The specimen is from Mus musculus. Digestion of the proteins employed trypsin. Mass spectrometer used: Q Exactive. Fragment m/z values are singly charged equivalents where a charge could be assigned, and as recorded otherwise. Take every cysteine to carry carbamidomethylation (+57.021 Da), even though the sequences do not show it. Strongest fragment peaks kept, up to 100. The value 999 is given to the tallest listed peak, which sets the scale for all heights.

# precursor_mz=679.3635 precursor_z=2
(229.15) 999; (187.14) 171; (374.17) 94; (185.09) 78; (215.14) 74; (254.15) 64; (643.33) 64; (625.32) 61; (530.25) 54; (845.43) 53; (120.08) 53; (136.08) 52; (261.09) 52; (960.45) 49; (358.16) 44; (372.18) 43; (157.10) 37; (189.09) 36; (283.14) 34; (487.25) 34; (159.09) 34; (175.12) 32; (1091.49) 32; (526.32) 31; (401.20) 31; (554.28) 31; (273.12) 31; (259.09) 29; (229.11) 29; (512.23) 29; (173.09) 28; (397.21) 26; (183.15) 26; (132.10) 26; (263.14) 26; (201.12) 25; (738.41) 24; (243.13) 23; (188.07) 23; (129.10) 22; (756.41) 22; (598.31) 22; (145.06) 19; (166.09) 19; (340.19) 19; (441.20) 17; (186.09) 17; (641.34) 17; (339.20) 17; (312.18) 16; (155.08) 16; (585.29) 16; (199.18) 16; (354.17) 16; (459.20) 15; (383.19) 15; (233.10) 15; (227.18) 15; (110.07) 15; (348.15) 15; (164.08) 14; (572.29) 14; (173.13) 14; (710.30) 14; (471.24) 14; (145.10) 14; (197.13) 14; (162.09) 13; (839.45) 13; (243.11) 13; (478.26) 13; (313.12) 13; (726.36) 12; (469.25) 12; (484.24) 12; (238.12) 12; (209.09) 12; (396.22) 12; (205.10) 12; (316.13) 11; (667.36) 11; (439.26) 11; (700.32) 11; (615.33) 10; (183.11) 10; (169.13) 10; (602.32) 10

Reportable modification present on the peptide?
Modifications to report: none.

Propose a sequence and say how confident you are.
ATVEELLTSGQPL
Confidence: almost certain
Other contenders: none close

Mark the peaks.
- y2, 229.15
- internal LT-CO, 187.14
- internal TSGQ, 374.17
- internal LT, 215.14
- b3-H2O, 254.15
- b6, 643.33
- b6-H2O, 625.32
- b5, 530.25
- internal VEE, 358.16
- internal EEL, 372.18
- internal TS, 189.09
- internal GQP, 283.14
- b4, 401.20
- internal SGQ, 273.12
- internal EE, 259.09
- b5-H2O, 512.23
- b2, 173.09
- y4-NH3, 397.21
- y1, 132.10
- internal TV, 201.12
- b7-H2O, 738.41
- internal EL, 243.13
- b7, 756.41
- internal SG, 145.06
- y3-NH3, 340.19
- internal GQ, 186.09
- y3-H2O, 339.20
- b2-H2O, 155.08
- y6-NH3, 585.29
- internal LL-CO, 199.18
- internal EEL-H2O, 354.17
- b4-H2O, 383.19
- internal LL, 227.18
- internal TV-CO, 173.13
- internal VEEL, 471.24
- a2, 145.10
- internal LT-H2O, 197.13
- b8-H2O, 839.45
- y5-NH3, 484.24
- y4-H2O, 396.22
- a6, 615.33
- internal TV-H2O, 183.11
- y6, 602.32